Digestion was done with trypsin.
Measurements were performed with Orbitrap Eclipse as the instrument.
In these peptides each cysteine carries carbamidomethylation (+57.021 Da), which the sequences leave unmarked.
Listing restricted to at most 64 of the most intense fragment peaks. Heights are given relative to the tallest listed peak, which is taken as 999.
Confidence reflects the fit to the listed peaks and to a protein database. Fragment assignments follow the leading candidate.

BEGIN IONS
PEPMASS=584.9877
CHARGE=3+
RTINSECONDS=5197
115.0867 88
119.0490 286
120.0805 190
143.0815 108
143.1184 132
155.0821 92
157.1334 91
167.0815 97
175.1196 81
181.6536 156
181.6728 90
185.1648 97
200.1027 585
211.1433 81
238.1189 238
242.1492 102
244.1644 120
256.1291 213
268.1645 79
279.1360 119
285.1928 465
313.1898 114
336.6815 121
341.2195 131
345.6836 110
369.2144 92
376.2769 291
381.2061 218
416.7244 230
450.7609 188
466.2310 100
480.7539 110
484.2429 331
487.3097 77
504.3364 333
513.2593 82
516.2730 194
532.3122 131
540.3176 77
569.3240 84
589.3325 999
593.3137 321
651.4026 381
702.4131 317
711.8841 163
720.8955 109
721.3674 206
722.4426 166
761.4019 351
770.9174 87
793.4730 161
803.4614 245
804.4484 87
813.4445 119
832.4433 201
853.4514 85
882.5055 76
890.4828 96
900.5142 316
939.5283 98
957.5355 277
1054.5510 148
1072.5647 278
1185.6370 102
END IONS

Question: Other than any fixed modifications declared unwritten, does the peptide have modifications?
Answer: No.

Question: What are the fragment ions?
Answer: {"115.0867": "a2", "143.0815": "b2", "200.1027": "b3", "238.1189": "internal-PSA-H2O", "242.1492": "internal-AGL", "256.1291": "internal-PSA", "268.1645": "internal-GLP", "285.1928": "a4", "313.1898": "b4", "369.2144": "internal-LPSA", "450.7609": "y9^2", "484.2429": "internal-PSAID", "532.3122": "y5", "589.3325": "y6", "702.4131": "y7", "711.8841": "y15-H2O^2", "720.8955": "y15^2", "803.4614": "y8", "882.5055": "y9-H2O", "900.5142": "y9", "939.5283": "y10-H2O", "957.5355": "y10", "1054.5510": "y11-H2O", "1072.5647": "y11", "1185.6370": "y12"}

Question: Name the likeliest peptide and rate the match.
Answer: AAGLPSAIDGPTIGSNALK
Assignment confidence: 0.99
Next best: none in contention

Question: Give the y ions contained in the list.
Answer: y5, y6, y7, y8, y9, y10, y11, y12 and y15.